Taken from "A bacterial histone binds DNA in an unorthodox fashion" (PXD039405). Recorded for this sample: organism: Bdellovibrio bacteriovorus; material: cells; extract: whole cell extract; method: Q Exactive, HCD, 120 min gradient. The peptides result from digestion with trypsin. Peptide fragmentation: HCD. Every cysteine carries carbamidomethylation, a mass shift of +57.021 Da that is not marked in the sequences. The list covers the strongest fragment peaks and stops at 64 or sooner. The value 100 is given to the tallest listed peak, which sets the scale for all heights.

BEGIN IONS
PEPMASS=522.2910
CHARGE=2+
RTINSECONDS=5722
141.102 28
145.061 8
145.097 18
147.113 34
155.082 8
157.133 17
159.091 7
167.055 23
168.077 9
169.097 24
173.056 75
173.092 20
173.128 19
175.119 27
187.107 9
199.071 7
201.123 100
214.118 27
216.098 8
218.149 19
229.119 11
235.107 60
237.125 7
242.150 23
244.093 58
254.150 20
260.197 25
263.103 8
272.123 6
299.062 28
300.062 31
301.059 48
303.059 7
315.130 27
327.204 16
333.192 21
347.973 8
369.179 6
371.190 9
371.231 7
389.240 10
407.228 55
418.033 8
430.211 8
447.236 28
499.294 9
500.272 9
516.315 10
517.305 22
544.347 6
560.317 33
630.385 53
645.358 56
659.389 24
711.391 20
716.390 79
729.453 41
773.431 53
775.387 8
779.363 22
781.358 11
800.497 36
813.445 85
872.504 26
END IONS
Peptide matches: {"DGAAVLQELK": "secure"}
PTMs: none
Calculated mass: 1042.5659 Da
Error: +1.5 ppm
Matched intensity: 24%
Cleavages seen: 7 of 9
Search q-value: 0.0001
Protein: Response regulator (B9G79_02310, A0A1Z3N4T7)
Protein's organism: Bdellovibrio bacteriovorus
Precursor neutral mass: 1042.567 Da
Residues the ladder does not order: D1-G2, L6-Q7
Fragment ions:
* 173.06 = b2
* 244.09 = b3
* 630.39 = y5
* 729.45 = y6
* 147.11 = y1
* 315.13 = b4
* 260.20 = y2
* 242.15 = internal AAV
* 389.24 = y3
* 500.27 = y4-NH3
* 371.19 = internal LQE
* 216.10 = a3
* 145.06 = a2
* 371.23 = y3-H2O